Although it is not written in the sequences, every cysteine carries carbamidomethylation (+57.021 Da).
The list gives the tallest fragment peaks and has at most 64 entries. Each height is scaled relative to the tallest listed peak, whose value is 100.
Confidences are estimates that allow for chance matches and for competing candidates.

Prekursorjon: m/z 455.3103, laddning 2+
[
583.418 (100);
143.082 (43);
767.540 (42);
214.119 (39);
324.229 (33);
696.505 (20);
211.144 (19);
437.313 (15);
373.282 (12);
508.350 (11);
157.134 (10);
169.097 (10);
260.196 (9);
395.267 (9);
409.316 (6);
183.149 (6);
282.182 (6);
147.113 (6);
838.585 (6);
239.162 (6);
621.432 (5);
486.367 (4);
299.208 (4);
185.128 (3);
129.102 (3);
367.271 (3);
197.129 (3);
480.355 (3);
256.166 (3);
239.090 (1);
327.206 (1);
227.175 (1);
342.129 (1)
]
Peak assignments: y1+ +K 147.113, y2+ +L 260.196, y3+ +L 373.282, y4+ +L 486.367, y5+ +P 583.418, y6+ +L 696.505, y7+ +A 767.540, y8+ +A 838.585, b2+ +AA 143.082, b3+ +A 214.119, b4+ +L 327.206, y1-H2O+ 129.102, a4+ 299.208, internal-AL-CO 157.134, internal-LP-CO 183.149, internal-AL 185.128, internal-LP 211.144, internal-LL 227.175, internal-AAL 256.166, internal-ALP 282.182, internal-LPL 324.229, internal-ALPL 395.267, internal-LPLL 437.313
Shortlist:
- AAALPLLLK (confident)
PTMs: none
Intensity explained: 89%
Organism: Trichoplusia ni

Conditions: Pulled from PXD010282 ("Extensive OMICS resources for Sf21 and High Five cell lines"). Species listed for the study: Spodoptera frugiperda and Trichoplusia ni. Recorded for this sample: strain: High Five; material: cells; extract: tryptic peptides, high pH reversed-phase prefractionated; method: MaxQuant Andromeda peak list, HCD FTMS. The proteins were cleaved with trypsin. Fragment m/z values are singly charged equivalents where a charge could be assigned, and as recorded otherwise.